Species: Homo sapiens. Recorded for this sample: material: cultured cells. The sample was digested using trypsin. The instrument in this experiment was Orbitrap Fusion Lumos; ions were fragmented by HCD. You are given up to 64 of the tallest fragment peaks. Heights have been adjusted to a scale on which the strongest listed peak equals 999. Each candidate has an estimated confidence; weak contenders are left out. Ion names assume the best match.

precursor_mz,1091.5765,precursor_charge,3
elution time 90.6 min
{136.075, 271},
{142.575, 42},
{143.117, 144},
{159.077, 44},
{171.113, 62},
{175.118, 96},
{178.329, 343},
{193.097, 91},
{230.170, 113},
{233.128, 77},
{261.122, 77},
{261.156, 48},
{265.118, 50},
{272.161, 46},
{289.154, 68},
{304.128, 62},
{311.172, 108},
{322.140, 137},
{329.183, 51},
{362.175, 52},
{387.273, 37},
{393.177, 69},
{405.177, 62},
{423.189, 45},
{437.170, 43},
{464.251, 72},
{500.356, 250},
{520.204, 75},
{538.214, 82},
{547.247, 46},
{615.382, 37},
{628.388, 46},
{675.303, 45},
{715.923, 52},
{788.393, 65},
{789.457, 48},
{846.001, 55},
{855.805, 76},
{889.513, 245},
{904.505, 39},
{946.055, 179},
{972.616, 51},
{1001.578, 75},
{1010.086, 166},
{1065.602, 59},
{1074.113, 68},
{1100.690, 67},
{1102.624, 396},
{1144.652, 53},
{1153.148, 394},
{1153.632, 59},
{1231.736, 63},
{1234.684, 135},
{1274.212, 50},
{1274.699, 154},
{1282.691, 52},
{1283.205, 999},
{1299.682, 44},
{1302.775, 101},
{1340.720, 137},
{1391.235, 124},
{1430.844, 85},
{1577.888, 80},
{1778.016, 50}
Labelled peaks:
175.118,y1 +R
387.273,y3 +IV
500.356,y4 +L
615.382,y5 +D
1100.690,y7 +QK[TMT6plex]
1231.736,y8 +M
1302.775,y9 +A
1430.844,y10 +Q
715.923,y10++
1577.888,y11 +F
789.457,y11++
846.001,y12++ +L
1778.016,y13 +S
889.513,y13++
946.055,y14++ +I
1010.086,y15++ +Q
1074.113,y16++ +Q
1102.624,y17++ +G
1153.148,y18++ +T
1234.684,y19++ +Y
1283.205,y20++ +P
1340.720,y21++ +D
1391.235,y22++ +T
171.113,b2 +AV
272.161,b3 +T
329.183,b4 +G
1001.578,y15-NH3++
1065.602,y16-NH3++
1274.212,y20-H2O++
1274.699,y20-NH3++
311.172,b4-H2O
143.117,a2
159.077,int. TG
233.128,int. PY-CO
261.122,int. PY
265.118,int. YT
304.128,int. TGY-H2O
322.140,int. TGY
423.189,int. TGYT
437.170,int. GYTD
547.247,int. PYTGQ
136.075,immonium Y
230.170,cleaved tag
Proposed peptide: AVTGYTDPYTGQQISLFQAMQK[TMT6plex]DLIVR - almost certain
Modifications: a TMT 6/10/11-plex tag on K22 | Calculated mass: 3271.7114 Da | Precursor mass error: -1.1 ppm | Share of listed intensity explained: 78% | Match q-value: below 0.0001 | Protein: Epiplakin (EPPK1, P58107) | Precursor neutral mass: 3271.708 Da | Order not fixed by the main ion series: A1-V2, Q21-K22, I25-V26